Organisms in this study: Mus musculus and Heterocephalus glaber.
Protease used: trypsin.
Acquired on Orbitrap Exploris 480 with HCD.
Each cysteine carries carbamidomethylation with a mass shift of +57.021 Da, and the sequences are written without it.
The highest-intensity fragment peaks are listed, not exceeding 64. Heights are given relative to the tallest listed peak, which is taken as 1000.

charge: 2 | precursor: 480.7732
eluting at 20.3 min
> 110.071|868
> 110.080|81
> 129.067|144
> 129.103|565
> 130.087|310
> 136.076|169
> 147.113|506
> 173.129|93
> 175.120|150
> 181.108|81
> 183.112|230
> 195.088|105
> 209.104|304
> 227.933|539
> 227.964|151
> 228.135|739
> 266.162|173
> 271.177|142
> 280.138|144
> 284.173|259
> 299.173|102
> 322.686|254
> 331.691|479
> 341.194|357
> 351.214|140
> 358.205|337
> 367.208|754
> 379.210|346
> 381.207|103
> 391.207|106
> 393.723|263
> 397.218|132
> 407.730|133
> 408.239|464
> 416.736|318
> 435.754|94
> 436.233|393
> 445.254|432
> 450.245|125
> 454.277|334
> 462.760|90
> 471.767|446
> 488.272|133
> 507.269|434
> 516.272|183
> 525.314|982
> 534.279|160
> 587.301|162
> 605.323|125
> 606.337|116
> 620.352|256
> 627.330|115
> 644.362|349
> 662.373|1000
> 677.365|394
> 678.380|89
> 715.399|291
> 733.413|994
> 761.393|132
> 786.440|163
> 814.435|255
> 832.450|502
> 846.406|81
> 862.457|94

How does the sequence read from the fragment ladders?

The precursor m/z of 480.7732 at charge 2+ translates to a neutral mass of 959.532 Da.

The y-ion series, read from the C-terminus, with a start of 19.018 (water plus a proton):
y1 147.113: +128.095 = K
y2 284.173: +137.060 = H
y3 341.194: +57.021 = G
y4 454.277: +113.083 = L/I
y5 525.314: +71.037 = A
y6 662.373: +137.059 = H
y7 733.413: +71.040 = A
Remainder from the last y ion to MH+: 227.13 = a gap that could be A + R, or L/I + N, or Q + V

Reading from the N-terminal end, the b series starts at a proton (1.007):
b 129.067: +128.060 = a gap that could be Q, or A + G
b 228.135: +99.068 = V
b 299.173: +71.038 = A
b 436.233: +137.060 = H
b 507.269: +71.036 = A
b 620.352: +113.083 = L/I
b 677.365: +57.013 = G
b 814.435: +137.070 = H
From the end of the b ladder to the whole peptide (MH+, less water): 128.09 = K

Result: (128.060 Da)VAHALGHK, incomplete where a mass is shown. Read L as L or I.

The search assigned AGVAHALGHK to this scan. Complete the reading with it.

AG accounts for the 128.060 gap (calc. 128.059).
Its calculated mass is 959.530 Da, and the precursor gives 959.532.

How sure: very high, 99%
Explained peaks: y6 (662.37) | y7 (733.41) | y5 (525.31) | imm H (110.07) | y7(2+) (367.21) | b3 (228.14) | y1-H2O (129.10) | y1 (147.11) | y6(2+) (331.69) | a5 (408.24) | precursor-H2O(2+) (471.77) | b6 (507.27) | y9(2+) (445.25) | b8 (677.37) | b5 (436.23) | y3 (341.19) | int VAHA (379.21) | y4 (454.28) | y1-NH3 (130.09) | int AH (209.10) | y2 (284.17) | b7 (620.35) | b9 (814.44) | y2-H2O (266.16) | a9 (786.44) | b2 (129.07) | int AHA (280.14) | a4 (271.18) | int GH (195.09) | b4 (299.17) | int AH-CO (181.11)